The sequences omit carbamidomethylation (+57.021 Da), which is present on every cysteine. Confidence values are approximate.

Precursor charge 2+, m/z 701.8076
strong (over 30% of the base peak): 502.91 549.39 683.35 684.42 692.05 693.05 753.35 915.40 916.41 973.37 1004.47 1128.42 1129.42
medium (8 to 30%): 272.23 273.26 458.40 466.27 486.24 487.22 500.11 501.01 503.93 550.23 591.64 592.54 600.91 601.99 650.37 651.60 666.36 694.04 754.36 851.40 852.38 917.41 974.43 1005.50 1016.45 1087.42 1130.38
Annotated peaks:
parent-H2O++: 693.05
y8: 916.41
y7: 753.35
y9: 973.37
y11++: 600.91
b6: 650.37
y6: 666.36
y8 iso1: 917.41
y10: 1087.42
y4: 466.27
y9 iso1: 974.43
b5: 487.22
y7 iso1: 754.36
Call: SDLNGYSAETMSK (prob. 90%)
Calculated mass: 1401.6082 Da
Precursor error: -5.4 ppm
Intensity explained: 35%
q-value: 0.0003
Organism: Magallana gigas
Residues whose order the peaks leave open: S1-D2, A8-E9, T10-K13

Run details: Derived from Magallana gigas. Recorded for this sample: material: gill mitochondria; extract: phosphoprotein-enriched mitochondrial proteins. Cleaved with trypsin. Ions fragmented via CID. Fragment tolerance: 0.5 m/z.